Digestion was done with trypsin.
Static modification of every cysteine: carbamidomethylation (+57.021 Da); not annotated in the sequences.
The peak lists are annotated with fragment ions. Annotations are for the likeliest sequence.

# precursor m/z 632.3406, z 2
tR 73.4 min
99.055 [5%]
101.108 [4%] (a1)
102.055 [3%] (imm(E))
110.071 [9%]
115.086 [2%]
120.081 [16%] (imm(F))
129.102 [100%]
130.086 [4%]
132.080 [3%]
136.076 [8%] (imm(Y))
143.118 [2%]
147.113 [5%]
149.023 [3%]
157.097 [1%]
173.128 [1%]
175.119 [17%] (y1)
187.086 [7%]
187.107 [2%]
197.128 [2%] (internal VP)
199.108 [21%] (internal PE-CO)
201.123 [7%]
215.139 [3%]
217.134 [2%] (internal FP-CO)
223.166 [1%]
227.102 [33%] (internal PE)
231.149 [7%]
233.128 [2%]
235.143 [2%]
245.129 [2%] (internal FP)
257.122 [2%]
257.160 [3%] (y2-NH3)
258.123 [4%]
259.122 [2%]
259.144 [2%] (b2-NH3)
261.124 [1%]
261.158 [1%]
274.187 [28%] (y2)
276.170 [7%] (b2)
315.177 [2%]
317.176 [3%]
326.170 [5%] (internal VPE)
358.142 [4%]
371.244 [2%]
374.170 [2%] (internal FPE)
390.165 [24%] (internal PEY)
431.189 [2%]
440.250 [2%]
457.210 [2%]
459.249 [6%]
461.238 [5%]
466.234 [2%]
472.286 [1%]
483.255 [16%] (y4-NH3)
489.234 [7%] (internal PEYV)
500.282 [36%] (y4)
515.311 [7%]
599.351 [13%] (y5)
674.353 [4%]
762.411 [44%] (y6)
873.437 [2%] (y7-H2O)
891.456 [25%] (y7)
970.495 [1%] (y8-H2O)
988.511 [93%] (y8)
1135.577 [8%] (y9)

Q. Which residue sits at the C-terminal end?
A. R (arginine).

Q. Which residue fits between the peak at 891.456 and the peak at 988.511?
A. For a gap of 97.055, the match is proline (P), with residue mass 97.053.

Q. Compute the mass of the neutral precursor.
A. First m/z − 1.00728, then × 2: 1262.667 Da.

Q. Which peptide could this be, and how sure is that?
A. KFPEYVPEVR
Confidence: 0.99
Also possible: none in contention